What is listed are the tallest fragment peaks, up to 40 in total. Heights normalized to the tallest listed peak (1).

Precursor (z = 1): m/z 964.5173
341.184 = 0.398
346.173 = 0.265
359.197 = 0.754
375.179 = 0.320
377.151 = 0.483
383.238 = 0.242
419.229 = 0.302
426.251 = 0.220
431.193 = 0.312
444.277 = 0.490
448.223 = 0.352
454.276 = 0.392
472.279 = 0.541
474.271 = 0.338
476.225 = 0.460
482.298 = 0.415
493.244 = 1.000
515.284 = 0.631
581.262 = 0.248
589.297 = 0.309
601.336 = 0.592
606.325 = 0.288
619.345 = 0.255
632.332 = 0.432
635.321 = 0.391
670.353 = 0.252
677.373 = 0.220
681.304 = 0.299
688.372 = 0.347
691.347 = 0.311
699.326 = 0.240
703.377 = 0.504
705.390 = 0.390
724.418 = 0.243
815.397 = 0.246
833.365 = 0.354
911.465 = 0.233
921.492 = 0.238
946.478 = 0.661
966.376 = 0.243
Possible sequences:
  SLSAIFNNV [secure]
Mods: none | Elemental formula: C43H69N11O14 | Precursor error: +7.8 ppm | Intensity explained: 46% | Backbone bonds with an ion: 4 of 8 | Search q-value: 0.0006 | Taxon: Homo sapiens | Observed mass: 963.510 Da | Residues whose order the peaks leave open: S1-S3, N7-V9
Fragment annotation:
* 341.18 = b4-H2O
* 346.17 = y3
* 359.20 = b4
* 419.23 = internal SAIF
* 444.28 = a5
* 454.28 = b5-H2O
* 472.28 = b5
* 476.23 = y4-NH3
* 493.24 = y4
* 589.30 = y5-NH3
* 601.34 = b6-H2O
* 606.33 = y5
* 619.35 = b6
* 677.37 = y6
* 946.48 = precursor-H2O

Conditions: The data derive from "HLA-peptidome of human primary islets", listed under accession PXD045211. Material from Homo sapiens was analysed. Recorded for this sample: material: pancreatic islets; clinical group: non-diabetic donor; treatment: none (untreated); extract: HLA class I-bound peptides (W6/32 immunoprecipitation). No protease was added before measurement. Spectrometer: timsTOF SCP.